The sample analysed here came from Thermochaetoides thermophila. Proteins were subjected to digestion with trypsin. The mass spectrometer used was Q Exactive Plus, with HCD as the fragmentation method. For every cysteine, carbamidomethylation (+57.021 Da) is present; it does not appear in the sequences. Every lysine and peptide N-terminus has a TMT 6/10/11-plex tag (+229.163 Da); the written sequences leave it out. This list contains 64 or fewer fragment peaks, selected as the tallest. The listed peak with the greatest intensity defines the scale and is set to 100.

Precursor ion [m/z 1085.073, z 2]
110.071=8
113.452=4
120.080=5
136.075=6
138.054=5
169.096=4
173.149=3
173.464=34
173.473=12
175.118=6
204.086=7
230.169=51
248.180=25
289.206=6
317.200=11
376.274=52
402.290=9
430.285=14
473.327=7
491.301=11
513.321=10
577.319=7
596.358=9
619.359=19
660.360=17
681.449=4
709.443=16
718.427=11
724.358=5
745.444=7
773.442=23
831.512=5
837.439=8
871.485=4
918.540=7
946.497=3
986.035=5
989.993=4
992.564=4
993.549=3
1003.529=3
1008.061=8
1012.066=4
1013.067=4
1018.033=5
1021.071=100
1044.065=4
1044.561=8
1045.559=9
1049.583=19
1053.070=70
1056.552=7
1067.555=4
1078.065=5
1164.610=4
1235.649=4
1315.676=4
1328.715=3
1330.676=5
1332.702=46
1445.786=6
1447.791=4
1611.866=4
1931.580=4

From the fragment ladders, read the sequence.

Given a precursor m/z of 1085.073 and a charge of 2+, the neutral mass equals 2168.131 Da.

y ladder, read from the C-terminal end, beginning with water plus a proton (19.018):
y1 376.274: +357.256 = K(+229.16)
y2 491.301: +115.027 = D
y3 619.359: +128.058 = Q
y4 718.427: +99.068 = V
y5 831.512: +113.085 = L/I
y6 918.540: +87.028 = S
y7 1049.583: +131.043 = M
y8 1164.610: +115.027 = D
y9 1235.649: +71.039 = A
y10 1332.702: +97.053 = P
y11 1445.786: +113.084 = L/I
Step from the final y ion to the whole peptide (MH+): 723.35 = an unread stretch

From the N-terminus, the b series, with one proton (1.007) as its origin:
b1 317.200: +316.193 = S with the terminal +229.16
b2 430.285: +113.085 = L/I
b3 577.319: +147.034 = M(+15.99)
b4 724.358: +147.039 = M(+15.99)
b5 837.439: +113.081 = L/I

Spectrum assigned to SLM(+15.99)M(+15.99)LPADMSLVQDK (calc. 2168.130 Da). Note that the steps do not separate L from I.

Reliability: high
Peak assignments:
230.17 whole tag
289.21 a1
317.20 b1
376.27 y1
402.29 a2
430.29 b2
491.30 y2
513.32 b3-CH4SO
577.32 b3
619.36 y3
660.36 b4-CH4SO
718.43 y4
724.36 b4
773.44 b5-CH4SO
831.51 y5
837.44 b5
918.54 y6
1049.58 y7
1053.07 precursor-CH4SO 2+
1056.55 b8-CH4SO
1164.61 y8
1235.65 y9
1315.68 y10-NH3
1332.70 y10
1445.79 y11